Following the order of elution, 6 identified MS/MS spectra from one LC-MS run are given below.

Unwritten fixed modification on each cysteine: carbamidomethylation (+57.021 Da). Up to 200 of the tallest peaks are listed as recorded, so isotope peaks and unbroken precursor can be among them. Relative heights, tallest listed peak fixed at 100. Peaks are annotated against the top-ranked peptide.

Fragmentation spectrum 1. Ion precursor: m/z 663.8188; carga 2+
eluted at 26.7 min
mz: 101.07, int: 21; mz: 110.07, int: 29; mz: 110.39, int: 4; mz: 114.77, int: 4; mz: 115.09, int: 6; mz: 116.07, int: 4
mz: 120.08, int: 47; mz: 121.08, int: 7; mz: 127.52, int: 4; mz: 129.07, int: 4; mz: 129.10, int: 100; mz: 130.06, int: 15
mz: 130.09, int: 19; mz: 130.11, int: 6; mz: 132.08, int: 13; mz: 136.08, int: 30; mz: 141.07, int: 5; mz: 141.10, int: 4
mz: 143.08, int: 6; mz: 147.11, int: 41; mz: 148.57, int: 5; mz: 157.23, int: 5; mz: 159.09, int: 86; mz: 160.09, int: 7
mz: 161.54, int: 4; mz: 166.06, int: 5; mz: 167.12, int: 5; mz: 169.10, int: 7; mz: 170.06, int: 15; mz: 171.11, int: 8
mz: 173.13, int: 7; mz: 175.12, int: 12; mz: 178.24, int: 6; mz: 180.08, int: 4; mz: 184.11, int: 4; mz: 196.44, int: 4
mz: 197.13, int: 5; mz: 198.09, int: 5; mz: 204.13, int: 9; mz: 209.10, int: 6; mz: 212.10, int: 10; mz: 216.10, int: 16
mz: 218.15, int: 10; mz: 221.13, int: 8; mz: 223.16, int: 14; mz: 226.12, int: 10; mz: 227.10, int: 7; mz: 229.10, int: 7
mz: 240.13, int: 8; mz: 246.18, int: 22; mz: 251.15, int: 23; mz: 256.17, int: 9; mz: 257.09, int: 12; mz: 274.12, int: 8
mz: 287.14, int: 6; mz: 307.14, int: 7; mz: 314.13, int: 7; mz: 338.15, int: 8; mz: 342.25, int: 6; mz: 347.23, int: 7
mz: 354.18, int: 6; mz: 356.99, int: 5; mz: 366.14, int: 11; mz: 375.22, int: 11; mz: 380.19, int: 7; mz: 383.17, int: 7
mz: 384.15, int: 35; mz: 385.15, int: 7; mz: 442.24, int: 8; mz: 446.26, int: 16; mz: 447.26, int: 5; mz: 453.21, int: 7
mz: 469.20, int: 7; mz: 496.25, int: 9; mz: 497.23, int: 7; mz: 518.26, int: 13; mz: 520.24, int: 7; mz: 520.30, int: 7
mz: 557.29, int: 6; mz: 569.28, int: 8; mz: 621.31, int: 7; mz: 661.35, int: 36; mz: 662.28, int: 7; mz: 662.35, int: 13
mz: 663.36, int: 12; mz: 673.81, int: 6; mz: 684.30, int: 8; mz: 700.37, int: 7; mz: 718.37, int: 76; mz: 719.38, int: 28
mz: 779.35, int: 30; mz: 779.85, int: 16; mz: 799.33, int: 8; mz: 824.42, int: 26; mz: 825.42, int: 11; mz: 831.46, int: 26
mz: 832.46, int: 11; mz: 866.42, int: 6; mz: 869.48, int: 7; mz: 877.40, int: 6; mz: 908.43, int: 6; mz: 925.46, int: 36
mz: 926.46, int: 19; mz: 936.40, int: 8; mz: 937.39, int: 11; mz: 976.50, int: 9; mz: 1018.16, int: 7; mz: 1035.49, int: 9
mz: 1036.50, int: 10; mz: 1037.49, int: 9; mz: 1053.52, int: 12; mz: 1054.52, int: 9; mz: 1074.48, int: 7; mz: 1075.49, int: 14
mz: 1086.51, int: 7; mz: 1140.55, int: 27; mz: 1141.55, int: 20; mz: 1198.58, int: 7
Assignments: 129.10 [y1-18], 159.09 [immonium W], 147.11 [y1], 661.35 [y6], 925.46 [y8], 136.08 [immonium Y], 1140.55 [y10], 824.42 [y7], 246.18 [y2], 101.07 [immonium Q], 1141.55 [y10 isotope], 926.46 [y8 isotope], 130.09 [y1-17], 446.26 [y4], 518.26 [y9-18^2], 662.35 [y6 isotope], 1053.52 [y9], 375.22 [y3], 825.42 [y7 isotope], 1036.50 [y9-17], 1037.49 [y9-17 isotope], 1054.52 [y9 isotope], 274.12 [b2], 160.09 [immonium W isotope], 385.15 [b3-17], 287.14 [int. SQA], 557.29 [y5-17], 130.11 [y1-18 isotope], 908.43 [y8-17]
Best hit: WSQTYSQAEVK - 0.99
Mass error: -1.6 ppm | Explained intensity: 41% | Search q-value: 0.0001

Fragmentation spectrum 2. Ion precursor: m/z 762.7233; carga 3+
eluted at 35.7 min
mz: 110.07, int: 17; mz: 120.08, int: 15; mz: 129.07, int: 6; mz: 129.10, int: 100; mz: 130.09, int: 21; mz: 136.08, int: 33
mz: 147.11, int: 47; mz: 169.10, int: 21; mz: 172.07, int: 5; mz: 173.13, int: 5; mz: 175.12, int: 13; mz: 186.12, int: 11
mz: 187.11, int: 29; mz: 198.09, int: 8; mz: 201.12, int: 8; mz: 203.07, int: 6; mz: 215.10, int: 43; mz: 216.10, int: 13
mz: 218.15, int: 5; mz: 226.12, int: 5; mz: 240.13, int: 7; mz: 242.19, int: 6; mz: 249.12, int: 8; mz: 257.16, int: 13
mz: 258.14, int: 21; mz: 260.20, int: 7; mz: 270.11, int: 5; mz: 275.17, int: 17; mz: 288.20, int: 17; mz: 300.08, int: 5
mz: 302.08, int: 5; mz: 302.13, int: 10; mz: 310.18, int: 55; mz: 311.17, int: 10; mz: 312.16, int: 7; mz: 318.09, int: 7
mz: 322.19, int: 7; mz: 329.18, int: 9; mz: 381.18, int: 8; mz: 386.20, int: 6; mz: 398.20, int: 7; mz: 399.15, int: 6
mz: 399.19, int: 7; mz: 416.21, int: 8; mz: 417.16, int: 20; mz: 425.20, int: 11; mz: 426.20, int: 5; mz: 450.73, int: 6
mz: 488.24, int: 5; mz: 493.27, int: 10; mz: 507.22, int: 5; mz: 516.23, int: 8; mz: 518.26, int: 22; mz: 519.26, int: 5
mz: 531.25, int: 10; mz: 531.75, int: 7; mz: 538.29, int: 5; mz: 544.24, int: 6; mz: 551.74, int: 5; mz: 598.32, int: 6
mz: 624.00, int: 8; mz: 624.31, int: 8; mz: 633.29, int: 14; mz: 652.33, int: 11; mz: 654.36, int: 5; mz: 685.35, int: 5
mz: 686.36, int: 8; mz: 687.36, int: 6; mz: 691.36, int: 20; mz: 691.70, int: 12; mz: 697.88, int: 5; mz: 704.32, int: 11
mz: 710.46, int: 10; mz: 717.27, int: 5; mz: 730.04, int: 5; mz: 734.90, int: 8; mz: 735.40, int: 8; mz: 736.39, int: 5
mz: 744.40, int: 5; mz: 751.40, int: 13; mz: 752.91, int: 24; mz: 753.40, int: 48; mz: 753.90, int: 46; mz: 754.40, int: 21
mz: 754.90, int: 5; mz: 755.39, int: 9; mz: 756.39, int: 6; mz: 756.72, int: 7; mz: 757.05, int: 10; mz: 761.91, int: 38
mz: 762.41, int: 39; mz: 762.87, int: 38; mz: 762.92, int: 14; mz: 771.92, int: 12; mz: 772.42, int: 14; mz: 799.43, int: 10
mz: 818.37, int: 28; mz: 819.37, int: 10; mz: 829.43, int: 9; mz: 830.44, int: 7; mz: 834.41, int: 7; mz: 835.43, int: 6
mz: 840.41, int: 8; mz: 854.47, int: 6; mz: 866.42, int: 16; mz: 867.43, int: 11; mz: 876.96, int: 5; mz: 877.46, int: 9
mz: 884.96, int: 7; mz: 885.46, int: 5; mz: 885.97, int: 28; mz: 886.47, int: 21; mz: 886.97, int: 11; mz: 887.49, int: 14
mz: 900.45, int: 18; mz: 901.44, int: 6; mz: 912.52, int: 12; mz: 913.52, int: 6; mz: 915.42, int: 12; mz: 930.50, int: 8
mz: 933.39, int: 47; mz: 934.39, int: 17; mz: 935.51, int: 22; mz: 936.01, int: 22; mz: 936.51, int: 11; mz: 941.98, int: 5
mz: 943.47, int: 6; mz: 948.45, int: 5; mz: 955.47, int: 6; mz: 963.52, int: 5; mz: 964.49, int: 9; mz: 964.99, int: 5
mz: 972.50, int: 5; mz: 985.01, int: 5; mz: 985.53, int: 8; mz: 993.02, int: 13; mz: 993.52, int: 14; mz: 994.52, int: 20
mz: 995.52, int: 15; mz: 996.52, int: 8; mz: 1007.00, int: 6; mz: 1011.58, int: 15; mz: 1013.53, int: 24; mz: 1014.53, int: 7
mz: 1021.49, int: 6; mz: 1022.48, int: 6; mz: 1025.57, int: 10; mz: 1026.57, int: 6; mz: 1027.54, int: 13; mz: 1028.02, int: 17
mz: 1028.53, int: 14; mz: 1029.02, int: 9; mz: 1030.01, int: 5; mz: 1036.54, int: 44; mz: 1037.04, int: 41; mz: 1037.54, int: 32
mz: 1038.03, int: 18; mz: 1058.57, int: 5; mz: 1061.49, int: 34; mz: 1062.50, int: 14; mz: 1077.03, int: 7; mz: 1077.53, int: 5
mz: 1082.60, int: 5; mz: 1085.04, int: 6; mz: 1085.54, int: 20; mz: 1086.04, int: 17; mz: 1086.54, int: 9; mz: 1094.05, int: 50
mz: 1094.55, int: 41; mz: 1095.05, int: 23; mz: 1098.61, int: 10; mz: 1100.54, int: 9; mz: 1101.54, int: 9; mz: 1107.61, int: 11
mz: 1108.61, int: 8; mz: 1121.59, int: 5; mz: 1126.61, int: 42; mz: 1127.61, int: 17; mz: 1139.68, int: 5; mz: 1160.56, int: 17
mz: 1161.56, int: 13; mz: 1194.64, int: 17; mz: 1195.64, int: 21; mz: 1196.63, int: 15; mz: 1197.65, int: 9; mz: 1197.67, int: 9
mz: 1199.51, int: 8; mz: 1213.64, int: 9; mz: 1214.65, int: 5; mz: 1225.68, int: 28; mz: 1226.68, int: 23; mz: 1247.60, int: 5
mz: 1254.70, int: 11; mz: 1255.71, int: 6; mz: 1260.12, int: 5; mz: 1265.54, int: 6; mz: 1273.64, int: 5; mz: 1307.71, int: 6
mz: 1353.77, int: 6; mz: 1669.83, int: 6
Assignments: 129.10 [y1-18], 1094.05 [y19^2], 933.39 [y8], 147.11 [y1], 1036.54 [y18^2], 215.10 [b2], 1126.61 [b10], 1094.55 [y19^2 isotope], 1037.04 [y18^2 isotope], 1061.49 [y9], 1037.54 [y18^2 2nd isotope], 187.11 [a2], 885.97 [y15^2], 1225.68 [b11], 818.37 [y7], 1013.53 [b9], 1095.05 [y19^2 2nd isotope], 1226.68 [b11 isotope], 935.51 [y16^2], 936.01 [y16^2 isotope], 518.26 [y4], 130.09 [y1-17], 258.14 [y2-17], 886.47 [y15^2 isotope], 1085.54 [y19-17^2], 691.36 [y18^3], 417.16 [b4], 1038.03 [y18^2 3rd isotope], 900.45 [b8], 1160.56 [y10], 1127.61 [b10 isotope], 1028.02 [y18-17^2], 275.17 [y2], 934.39 [y8 isotope], 1086.04 [y19-17^2 isotope], 1062.50 [y9 isotope], 1028.53 [y18-17^2 isotope], 633.29 [y5], 772.42 [y13^2 isotope], 993.52 [y17^2 isotope], 257.16 [y2-18], 1027.54 [y18-18^2], 993.02 [y17^2], 1161.56 [y10 isotope], 771.92 [y13^2], 691.70 [y18^3 isotope], 704.32 [y6], 886.97 [y15^2 2nd isotope], 936.51 [y16^2 2nd isotope], 819.37 [y7 isotope], 1098.61 [a10], 531.25 [y9^2], 302.13 [b3], 829.43 [y14^2], 877.46 [y15-17^2], 1086.54 [y19-17^2 2nd isotope], 734.90 [b13^2], 516.23 [b5], 735.40 [b13^2 isotope], 985.53 [a9], 531.75 [y9^2 isotope], 884.96 [b16^2], 1014.53 [b9 isotope], 318.09 [int. DSD], 1353.77 [b12], 901.44 [b8 isotope], 450.73 [b8^2], 1085.04 [y19-18^2], 203.07 [int. DS], 386.20 [y3-18], 399.15 [b4-18], 685.35 [y12-17^2], 1273.64 [y11], 488.24 [a5], 519.26 [y4 isotope], 885.46 [b16^2 isotope], 300.08 [int. DSD-18], 941.98 [b17^2]
Best hit: VDSDVIDRIIVKDNADNEQK - 0.99
Mass error: -0.8 ppm | Explained intensity: 52% | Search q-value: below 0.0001

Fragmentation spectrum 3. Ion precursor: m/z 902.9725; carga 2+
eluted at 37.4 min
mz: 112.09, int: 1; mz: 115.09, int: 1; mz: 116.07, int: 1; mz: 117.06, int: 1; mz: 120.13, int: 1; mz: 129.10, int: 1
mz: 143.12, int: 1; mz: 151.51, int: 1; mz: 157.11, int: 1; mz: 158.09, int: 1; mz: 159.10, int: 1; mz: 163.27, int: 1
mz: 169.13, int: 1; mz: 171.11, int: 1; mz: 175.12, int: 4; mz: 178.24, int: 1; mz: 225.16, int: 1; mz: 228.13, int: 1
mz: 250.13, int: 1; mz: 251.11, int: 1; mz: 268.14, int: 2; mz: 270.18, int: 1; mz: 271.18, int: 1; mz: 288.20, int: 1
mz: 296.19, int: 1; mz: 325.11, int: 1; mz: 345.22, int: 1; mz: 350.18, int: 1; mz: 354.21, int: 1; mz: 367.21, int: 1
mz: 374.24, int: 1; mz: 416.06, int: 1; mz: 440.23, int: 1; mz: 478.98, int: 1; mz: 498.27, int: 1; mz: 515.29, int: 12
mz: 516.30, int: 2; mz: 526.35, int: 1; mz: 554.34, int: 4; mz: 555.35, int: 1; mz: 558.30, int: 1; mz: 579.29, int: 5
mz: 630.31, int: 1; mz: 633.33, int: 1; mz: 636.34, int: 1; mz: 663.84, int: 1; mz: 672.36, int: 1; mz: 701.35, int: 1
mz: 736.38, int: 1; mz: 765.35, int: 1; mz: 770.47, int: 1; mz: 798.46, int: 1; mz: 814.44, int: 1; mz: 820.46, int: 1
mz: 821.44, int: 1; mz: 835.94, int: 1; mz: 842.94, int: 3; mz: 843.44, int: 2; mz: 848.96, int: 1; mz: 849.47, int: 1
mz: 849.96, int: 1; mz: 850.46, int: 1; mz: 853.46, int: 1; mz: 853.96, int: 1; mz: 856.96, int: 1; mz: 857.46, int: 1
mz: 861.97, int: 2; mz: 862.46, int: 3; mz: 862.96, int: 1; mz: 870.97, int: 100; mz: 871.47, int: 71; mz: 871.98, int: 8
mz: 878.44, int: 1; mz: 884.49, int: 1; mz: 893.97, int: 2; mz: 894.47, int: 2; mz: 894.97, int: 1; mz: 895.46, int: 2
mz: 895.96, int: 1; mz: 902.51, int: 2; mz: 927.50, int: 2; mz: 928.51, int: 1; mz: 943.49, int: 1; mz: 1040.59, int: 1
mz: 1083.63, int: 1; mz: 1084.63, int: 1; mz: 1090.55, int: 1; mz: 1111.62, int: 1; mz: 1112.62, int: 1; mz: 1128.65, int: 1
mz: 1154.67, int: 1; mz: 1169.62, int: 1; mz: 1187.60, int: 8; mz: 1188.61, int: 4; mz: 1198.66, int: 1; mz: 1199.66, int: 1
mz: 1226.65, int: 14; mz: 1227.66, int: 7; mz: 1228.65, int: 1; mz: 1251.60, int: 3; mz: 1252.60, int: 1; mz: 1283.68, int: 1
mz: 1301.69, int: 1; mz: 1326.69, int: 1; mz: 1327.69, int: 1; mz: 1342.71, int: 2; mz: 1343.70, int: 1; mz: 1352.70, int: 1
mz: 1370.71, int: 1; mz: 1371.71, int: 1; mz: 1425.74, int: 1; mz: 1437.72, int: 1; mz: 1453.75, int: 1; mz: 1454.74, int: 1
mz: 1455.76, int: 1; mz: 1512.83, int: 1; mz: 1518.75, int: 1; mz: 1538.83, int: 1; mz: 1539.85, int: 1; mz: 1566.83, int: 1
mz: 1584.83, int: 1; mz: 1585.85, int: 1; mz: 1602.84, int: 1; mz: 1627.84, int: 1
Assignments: 870.97 [parent-64^2], 871.47 [parent-64^2 isotope], 1226.65 [b11], 515.29 [y5-64], 1187.60 [y11-64], 871.98 [parent-64^2 2nd isotope], 1227.66 [b11 isotope], 579.29 [y5], 554.34 [b5], 175.12 [y1], 1188.61 [y11-64 isotope], 1251.60 [y11], 894.47 [parent-17^2], 927.50 [b8], 1342.71 [a13], 516.30 [y5-64 isotope], 893.97 [parent-18^2], 1198.66 [a11], 814.44 [y8-64], 1252.60 [y11 isotope], 1111.62 [b10], 1370.71 [b13], 171.11 [b2], 271.18 [y2-17], 270.18 [b3], 1040.59 [b9], 770.47 [a7], 1343.70 [y12-64], 1566.83 [b15-64], 878.44 [y8], 928.51 [b8 isotope], 288.20 [y2], 1083.63 [a10], 143.12 [a2], 765.35 [y7], 1199.66 [a11 isotope], 798.46 [b7], 526.35 [a5], 1228.65 [b11 2nd isotope], 633.33 [b12-18^2], 1283.68 [b12], 158.09 [y1-17], 1112.62 [b10 isotope], 1090.55 [y10-64], 555.35 [b5 isotope], 894.97 [parent-17^2 isotope], 1352.70 [b13-18], 157.11 [y1-18], 1371.71 [b13 isotope], 701.35 [y7-64], 1084.63 [a10 isotope], 112.09 [immonium R-17]
Best hit: GLVQRPFELADGSM(ox)IR - 0.90
Mass error: +0.2 ppm | Explained intensity: 84% | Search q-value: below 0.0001

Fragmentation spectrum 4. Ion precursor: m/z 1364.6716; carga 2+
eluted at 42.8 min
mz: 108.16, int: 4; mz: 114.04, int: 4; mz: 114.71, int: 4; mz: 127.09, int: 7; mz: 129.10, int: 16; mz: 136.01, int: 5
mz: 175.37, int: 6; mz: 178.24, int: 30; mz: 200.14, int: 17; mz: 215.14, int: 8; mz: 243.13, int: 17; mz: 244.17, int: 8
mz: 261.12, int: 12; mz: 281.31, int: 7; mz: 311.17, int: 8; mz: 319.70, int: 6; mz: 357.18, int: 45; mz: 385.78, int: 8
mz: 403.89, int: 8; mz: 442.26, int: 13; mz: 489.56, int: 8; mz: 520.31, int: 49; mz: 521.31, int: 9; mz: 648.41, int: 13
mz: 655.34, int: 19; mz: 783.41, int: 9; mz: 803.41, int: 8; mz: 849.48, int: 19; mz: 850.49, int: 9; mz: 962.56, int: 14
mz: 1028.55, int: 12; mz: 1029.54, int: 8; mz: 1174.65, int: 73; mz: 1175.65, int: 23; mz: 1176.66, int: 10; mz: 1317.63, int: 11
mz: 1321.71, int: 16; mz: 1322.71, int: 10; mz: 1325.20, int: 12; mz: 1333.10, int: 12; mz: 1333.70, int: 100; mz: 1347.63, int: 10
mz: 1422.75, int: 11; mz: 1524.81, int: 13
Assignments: 1174.65 [y10], 520.31 [y4], 357.18 [b3], 1175.65 [y10 isotope], 849.48 [y7], 655.34 [int. PDLSNK], 243.13 [b2], 129.10 [y1-18], 1321.71 [y11], 962.56 [y8], 648.41 [y5], 261.12 [int. PY], 1422.75 [y12], 1322.71 [y11 isotope], 1176.66 [y10 2nd isotope], 521.31 [y4 isotope], 850.49 [y7 isotope], 215.14 [a2]
Best hit: LENITAGNNDYTTFPDLSNKPYLK - 0.90
Mass error: -3.9 ppm | Explained intensity: 53% | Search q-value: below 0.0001

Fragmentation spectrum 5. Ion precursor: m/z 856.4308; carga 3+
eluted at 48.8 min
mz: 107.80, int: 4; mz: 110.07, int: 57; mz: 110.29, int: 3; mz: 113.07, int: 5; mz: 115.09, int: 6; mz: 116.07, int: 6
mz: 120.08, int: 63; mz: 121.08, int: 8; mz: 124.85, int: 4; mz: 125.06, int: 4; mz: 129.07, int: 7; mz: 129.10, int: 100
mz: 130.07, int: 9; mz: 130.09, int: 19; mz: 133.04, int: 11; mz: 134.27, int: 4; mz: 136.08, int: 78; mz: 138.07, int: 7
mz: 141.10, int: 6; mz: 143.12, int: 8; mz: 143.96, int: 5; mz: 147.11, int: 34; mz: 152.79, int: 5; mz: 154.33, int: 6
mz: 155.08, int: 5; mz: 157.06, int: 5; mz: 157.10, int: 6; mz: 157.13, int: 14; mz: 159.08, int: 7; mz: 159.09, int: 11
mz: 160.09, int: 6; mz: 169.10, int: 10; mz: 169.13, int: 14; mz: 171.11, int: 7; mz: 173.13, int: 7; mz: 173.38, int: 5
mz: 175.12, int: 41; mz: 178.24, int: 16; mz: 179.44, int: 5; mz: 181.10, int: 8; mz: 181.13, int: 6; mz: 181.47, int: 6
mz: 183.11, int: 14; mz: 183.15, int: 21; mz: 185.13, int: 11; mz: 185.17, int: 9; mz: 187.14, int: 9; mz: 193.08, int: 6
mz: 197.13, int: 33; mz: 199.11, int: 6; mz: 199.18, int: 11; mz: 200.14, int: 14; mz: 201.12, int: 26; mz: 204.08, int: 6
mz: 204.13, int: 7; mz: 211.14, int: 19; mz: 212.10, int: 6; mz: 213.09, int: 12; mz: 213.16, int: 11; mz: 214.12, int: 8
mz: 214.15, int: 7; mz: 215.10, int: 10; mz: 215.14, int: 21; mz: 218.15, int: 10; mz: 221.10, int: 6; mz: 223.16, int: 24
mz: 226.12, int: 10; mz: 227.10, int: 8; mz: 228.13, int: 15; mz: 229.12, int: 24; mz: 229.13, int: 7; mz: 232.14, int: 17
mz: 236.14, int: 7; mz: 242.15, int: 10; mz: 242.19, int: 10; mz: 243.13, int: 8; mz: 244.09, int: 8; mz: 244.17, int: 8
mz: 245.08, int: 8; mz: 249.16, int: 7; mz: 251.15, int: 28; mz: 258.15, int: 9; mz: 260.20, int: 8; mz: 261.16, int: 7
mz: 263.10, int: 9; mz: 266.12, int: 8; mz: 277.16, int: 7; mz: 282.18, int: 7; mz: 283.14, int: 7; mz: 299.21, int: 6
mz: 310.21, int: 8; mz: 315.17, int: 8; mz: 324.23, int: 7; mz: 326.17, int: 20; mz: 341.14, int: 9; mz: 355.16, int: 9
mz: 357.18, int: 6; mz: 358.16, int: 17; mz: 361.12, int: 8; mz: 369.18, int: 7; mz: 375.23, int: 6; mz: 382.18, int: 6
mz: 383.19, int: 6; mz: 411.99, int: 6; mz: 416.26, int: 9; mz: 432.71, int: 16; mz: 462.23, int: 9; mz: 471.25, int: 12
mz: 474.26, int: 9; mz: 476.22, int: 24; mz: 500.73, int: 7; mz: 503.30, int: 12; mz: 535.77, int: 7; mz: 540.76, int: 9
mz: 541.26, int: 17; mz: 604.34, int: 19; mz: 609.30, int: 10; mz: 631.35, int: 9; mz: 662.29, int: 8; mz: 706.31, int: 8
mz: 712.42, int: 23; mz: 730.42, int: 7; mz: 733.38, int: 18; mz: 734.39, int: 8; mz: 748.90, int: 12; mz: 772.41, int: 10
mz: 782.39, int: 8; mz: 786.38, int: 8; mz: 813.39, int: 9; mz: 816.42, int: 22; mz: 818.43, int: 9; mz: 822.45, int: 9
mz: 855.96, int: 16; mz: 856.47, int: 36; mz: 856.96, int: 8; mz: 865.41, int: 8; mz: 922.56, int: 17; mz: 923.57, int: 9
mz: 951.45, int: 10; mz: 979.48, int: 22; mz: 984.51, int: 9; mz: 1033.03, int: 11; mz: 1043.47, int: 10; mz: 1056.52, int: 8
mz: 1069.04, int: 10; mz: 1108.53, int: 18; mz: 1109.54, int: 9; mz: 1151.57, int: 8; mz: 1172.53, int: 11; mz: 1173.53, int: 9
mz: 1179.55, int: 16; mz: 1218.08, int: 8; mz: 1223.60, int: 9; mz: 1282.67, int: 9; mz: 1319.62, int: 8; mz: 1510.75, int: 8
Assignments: 136.08 [immonium Y], 175.12 [y1], 201.12 [a2], 229.12 [b2], 712.42 [b6], 979.48 [y9-64], 816.42 [y8-64], 604.34 [y6], 1108.53 [y10-64], 733.38 [y7], 922.56 [b8], 232.14 [y2], 358.16 [b3], 503.30 [y5], 471.25 [b4], 133.04 [immonium C(cam)], 1172.53 [y10], 242.15 [int. ALG], 1173.53 [y10 isotope], 923.57 [b8 isotope], 416.26 [y4], 734.39 [y7 isotope], 361.12 [int. ECA], 324.23 [int. IPI]
Best hit: LDEIKIPIIECAEYM(ox)ETSALGR - 0.99
Mass error: +1.8 ppm | Explained intensity: 23% | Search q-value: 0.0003

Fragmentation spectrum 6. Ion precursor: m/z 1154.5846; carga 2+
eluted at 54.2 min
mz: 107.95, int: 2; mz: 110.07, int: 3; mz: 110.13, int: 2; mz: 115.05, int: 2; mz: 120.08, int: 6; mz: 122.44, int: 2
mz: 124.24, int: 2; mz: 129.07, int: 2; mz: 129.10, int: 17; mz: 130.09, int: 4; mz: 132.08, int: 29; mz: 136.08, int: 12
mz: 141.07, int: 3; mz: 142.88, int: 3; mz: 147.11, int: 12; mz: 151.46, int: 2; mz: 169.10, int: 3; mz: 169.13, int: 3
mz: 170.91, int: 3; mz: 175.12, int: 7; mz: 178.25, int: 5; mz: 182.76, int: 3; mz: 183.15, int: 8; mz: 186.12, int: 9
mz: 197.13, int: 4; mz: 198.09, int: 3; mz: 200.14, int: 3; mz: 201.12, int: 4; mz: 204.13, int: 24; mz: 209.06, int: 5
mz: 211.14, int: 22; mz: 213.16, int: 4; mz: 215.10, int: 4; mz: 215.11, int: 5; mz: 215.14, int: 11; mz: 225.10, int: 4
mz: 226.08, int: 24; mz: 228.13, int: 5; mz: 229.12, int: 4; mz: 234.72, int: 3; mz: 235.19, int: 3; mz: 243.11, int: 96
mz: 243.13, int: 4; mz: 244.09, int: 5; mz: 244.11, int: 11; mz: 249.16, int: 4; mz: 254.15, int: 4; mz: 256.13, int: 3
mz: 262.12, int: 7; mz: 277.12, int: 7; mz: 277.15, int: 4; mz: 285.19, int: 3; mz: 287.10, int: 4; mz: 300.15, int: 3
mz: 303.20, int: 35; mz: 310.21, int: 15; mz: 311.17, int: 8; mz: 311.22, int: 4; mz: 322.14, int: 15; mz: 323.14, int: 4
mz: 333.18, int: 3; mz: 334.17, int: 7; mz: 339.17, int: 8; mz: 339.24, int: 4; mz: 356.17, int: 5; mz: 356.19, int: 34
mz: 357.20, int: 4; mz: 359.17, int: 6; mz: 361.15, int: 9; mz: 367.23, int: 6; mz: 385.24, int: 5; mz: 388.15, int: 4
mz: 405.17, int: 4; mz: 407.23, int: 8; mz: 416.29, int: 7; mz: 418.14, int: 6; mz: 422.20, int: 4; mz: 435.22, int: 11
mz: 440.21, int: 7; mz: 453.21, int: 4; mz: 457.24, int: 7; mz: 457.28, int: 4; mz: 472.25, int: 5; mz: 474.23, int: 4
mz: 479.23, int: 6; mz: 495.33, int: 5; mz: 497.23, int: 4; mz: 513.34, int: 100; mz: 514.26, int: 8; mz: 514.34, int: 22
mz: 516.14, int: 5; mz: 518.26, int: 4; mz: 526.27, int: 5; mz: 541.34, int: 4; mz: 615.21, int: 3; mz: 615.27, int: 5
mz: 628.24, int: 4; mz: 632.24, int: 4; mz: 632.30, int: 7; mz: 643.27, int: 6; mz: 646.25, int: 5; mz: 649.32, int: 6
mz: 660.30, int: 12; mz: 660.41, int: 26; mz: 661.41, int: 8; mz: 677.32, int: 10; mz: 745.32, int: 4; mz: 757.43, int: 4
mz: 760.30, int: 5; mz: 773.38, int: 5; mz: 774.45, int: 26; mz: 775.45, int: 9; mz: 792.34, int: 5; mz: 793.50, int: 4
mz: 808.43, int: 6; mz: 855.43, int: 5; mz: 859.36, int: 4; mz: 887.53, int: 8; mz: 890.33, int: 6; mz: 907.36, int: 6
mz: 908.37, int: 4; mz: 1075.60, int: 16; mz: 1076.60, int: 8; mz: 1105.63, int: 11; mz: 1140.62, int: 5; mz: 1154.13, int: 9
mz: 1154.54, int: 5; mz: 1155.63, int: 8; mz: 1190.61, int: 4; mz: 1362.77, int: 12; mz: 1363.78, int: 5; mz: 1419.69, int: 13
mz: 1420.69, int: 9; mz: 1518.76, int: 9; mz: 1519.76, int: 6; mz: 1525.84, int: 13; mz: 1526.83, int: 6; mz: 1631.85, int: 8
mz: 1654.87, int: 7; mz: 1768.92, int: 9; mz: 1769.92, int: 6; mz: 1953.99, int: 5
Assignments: 513.34 [y5], 243.11 [b2], 303.20 [y3], 356.19 [b3], 660.41 [y6], 774.45 [y7], 226.08 [b2-17], 204.13 [y2], 211.14 [int. PI], 514.34 [y5 isotope], 129.10 [y1-18], 1075.60 [y10], 322.14 [int. TGY], 310.21 [int. PIV], 1419.69 [y13], 136.08 [immonium Y], 147.11 [y1], 660.30 [b6-17], 435.22 [int. ITGY], 215.14 [int. IT], 244.11 [b2 isotope], 677.32 [b6], 186.12 [y2-18], 775.45 [y7 isotope], 1518.76 [y14], 1420.69 [y13 isotope], 1076.60 [y10 isotope], 887.53 [y8], 183.15 [int. PI-28], 339.17 [b3-17], 661.41 [y6 isotope], 1631.85 [y15], 514.26 [b5], 262.12 [int. NF], 416.29 [y4], 457.24 [b4], 334.17 [int. GYL], 440.21 [b4-17], 120.08 [immonium F], 367.23 [int. PIVG], 359.17 [int. MIN], 418.14 [int. NDGM], 1519.76 [y14 isotope], 215.11 [a2], 773.38 [b7-17], 228.13 [int. IN], 472.25 [int. INFP], 249.16 [int. YL-28], 130.09 [y1-17], 497.23 [b5-17], 1190.61 [y11], 197.13 [int. IT-18], 225.10 [b2-18], 287.10 [int. NDG], 357.20 [b3 isotope], 311.22 [int. PIV isotope], 757.43 [y7-17], 213.16 [int. LV], 457.28 [int. FPIV], 323.14 [int. TGY isotope], 215.10 [int. VD], 277.15 [int. YL], 200.14 [int. IN-28], 285.19 [y3-18]
Best hit: NQITGYLVDNDGMINFPIVGK - 0.99
Mass error: -1.0 ppm | Explained intensity: 66% | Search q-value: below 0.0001
Looks chimeric with: KLDAINEYGSILALSYIAAQR/2 at m/z 1155.13, with 175.12 [y1], 541.34 [b5], 808.43 [y7], 1105.63 [y10], 1362.77 [y13], 1525.84 [y14], 1654.87 [y15], 1768.92 [y16]

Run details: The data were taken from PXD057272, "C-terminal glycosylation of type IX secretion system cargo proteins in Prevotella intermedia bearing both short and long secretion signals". Sample species: Prevotella intermedia ATCC 25611 = DSM 20706. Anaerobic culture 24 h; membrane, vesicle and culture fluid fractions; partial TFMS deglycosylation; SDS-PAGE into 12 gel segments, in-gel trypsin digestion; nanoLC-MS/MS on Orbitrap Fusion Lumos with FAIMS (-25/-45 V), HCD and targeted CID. Sample conditions: strain: ATCC 25611; medium: brain-heart infusion and tryptic soy broth with hemin, vitamin K and cysteine; time: 24 h growth. The proteins underwent trypsin digestion. Tandem mass spectra were obtained on Orbitrap Fusion Lumos.